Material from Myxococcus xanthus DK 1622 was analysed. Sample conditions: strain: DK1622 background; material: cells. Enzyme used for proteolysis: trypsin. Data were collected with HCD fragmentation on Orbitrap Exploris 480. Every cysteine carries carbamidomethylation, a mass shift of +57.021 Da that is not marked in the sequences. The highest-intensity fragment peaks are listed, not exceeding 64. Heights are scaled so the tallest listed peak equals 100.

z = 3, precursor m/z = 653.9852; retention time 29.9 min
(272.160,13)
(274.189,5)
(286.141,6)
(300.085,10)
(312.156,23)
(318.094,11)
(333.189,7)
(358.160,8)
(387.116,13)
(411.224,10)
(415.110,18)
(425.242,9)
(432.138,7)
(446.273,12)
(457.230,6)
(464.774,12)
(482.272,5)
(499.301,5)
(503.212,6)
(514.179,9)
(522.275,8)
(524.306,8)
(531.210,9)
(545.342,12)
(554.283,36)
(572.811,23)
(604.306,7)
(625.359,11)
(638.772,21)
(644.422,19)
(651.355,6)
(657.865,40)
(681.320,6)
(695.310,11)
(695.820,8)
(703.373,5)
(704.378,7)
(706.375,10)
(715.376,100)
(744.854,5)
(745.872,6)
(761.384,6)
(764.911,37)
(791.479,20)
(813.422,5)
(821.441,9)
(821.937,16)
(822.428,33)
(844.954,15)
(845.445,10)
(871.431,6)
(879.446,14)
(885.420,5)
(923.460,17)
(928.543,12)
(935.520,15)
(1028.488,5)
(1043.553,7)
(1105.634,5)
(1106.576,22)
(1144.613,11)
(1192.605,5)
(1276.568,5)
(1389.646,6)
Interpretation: N[+0.9840]SDNVDGITDHFVVITGR (80%)
Precursor neutral mass: 1958.934 Da
Annotation:
int(GIT): 272.160
int(DGI): 286.141
b3-H2O: 300.085
b3: 318.094
y3: 333.189
b4-NH3: 415.110
b4: 432.138
y4: 446.273
y8++: 464.774
a5: 503.212
b5-NH3: 514.179
b5: 531.210
y5: 545.342
y10++: 572.811
y12++: 657.865
y13-H2O++: 706.375
y13++: 715.376
y14++: 764.911
y7: 791.479
y15-NH3++: 813.422
y15++: 821.937
y16++: 879.446
y8: 928.543
y10: 1144.613